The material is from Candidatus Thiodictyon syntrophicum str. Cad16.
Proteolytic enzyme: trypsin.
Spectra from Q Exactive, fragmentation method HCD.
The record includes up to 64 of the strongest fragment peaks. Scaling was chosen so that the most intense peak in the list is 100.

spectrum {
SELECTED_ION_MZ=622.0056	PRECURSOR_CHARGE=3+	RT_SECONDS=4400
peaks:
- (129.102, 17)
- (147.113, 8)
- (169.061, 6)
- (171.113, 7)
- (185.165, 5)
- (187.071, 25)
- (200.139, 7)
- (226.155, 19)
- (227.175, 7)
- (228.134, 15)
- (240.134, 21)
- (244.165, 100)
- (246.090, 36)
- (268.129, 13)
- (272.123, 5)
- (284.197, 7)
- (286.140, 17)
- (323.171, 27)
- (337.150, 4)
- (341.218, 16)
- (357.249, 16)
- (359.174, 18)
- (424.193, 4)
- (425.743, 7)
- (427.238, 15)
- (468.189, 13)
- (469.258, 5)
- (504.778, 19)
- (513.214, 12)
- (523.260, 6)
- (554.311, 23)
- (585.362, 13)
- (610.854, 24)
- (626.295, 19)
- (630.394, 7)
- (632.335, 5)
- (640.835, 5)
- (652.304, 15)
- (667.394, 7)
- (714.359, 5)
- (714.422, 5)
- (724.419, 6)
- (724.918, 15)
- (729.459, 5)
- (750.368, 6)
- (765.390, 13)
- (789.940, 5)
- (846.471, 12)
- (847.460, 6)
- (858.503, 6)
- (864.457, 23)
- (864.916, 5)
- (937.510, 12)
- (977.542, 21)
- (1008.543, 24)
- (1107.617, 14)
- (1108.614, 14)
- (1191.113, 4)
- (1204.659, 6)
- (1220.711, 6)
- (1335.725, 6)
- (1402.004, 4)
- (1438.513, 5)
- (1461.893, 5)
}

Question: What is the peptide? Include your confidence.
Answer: {"EGVMNLLVASHQVEIPK": "very strong"}

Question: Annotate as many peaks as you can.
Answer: 129.102 -> y1-H2O+, 147.113 -> y1+, 169.061 -> b2-H2O+, 171.113 -> int(VA), 187.071 -> b2+, 200.139 -> int(NL-CO), 226.155 -> y2-H2O+, 227.175 -> int(LL), 228.134 -> int(NL), 244.165 -> y2+, 246.090 -> int(MN), 268.129 -> b3-H2O+, 284.197 -> int(LVA), 286.140 -> b3+, 341.218 -> int(NLL), 357.249 -> y3+, 359.174 -> int(MNL), 424.193 -> int(ASHQ), 425.743 -> y7++, 469.258 -> y8++, 504.778 -> y9++, 513.214 -> b5-H2O+, 554.311 -> y10++, 585.362 -> y5+, 610.854 -> y11++, 626.295 -> b6-H2O+, 667.394 -> y12++, 724.419 -> y13++, 789.940 -> y14++, 937.510 -> y8+, 1008.543 -> y9+, 1107.617 -> y10+, 1108.614 -> y10+ isotope